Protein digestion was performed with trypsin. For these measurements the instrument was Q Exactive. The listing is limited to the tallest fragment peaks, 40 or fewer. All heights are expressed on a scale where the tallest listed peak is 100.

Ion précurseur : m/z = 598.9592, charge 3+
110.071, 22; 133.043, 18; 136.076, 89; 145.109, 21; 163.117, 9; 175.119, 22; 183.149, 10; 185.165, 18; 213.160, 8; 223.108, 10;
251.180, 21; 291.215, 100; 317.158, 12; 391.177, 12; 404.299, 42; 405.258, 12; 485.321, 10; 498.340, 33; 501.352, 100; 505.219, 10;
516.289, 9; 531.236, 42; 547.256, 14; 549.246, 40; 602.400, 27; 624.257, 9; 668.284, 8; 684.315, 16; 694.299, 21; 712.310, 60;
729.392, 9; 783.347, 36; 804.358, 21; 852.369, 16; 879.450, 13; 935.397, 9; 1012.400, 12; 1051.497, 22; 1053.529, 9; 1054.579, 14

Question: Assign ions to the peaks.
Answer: 291.22 = y1; 501.35 = y3; 136.08 = immonium Y; 712.31 = b5; 531.24 = b4-H2O; 404.30 = y2; 549.25 = b4; 783.35 = b6; 602.40 = y4; 251.18 = y3^2; 145.11 = tag ion; 694.30 = b5-H2O; 133.04 = immonium C(cam); 684.32 = a5; 1012.40 = b8-H2O; 391.18 = b2

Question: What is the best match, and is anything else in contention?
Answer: {"(itraq4)-MDGTYAC(cam)SYTPLK(itraq4)": 0.99}

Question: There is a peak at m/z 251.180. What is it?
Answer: That's y3^2 at m/z 251.180, in other words the last 3 residues (PLK), charge 2+.

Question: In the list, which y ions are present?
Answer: y1, y2, y3 and y4.

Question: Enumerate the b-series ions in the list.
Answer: b2, b4, b5 and b6.